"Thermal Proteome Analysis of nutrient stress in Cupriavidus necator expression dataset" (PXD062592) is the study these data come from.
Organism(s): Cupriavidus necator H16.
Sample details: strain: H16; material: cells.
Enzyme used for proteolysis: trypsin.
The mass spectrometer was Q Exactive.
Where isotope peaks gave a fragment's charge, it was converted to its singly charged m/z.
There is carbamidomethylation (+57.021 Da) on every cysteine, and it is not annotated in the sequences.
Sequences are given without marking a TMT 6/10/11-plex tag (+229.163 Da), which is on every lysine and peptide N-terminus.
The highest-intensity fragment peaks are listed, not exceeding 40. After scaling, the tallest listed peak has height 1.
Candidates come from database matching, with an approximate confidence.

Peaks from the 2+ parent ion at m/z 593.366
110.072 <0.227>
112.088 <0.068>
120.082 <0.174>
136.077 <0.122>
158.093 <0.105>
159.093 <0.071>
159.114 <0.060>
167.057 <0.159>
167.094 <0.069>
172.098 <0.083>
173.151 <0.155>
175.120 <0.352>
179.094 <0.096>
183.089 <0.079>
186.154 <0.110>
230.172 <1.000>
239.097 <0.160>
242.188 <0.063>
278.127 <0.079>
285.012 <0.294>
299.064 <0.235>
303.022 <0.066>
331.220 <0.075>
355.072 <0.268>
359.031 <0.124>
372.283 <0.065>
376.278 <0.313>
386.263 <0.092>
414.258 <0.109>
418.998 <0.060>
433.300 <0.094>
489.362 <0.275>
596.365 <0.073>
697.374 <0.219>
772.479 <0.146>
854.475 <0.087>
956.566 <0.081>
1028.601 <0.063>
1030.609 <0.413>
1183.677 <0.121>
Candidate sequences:
1) PSPADLK (0.80)
2) something unlisted (0.20)
Measured neutral mass: 1184.717 Da
Interpreted peaks:
110.072 <0.227> <n/a>
112.088 <0.068> <n/a>
120.082 <0.174> <n/a>
136.077 <0.122> <n/a>
158.093 <0.105> <n/a>
159.093 <0.071> <n/a>
159.114 <0.060> <n/a>
167.057 <0.159> <n/a>
167.094 <0.069> <n/a>
172.098 <0.083> <n/a>
173.151 <0.155> <n/a>
175.120 <0.352> <n/a>
179.094 <0.096> <n/a>
183.089 <0.079> <n/a>
186.154 <0.110> <n/a>
230.172 <1.000> <whole tag>
239.097 <0.160> <n/a>
242.188 <0.063> <n/a>
278.127 <0.079> <n/a>
285.012 <0.294> <n/a>
299.064 <0.235> <n/a>
303.022 <0.066> <n/a>
331.220 <0.075> <n/a>
355.072 <0.268> <n/a>
359.031 <0.124> <n/a>
372.283 <0.065> <n/a>
376.278 <0.313> <y1>
386.263 <0.092> <a2>
414.258 <0.109> <b2>
418.998 <0.060> <n/a>
433.300 <0.094> <n/a>
489.362 <0.275> <y2>
596.365 <0.073> <n/a>
697.374 <0.219> <b5>
772.479 <0.146> <y5>
854.475 <0.087> <n/a>
956.566 <0.081> <n/a>
1028.601 <0.063> <n/a>
1030.609 <0.413> <n/a>
1183.677 <0.121> <n/a>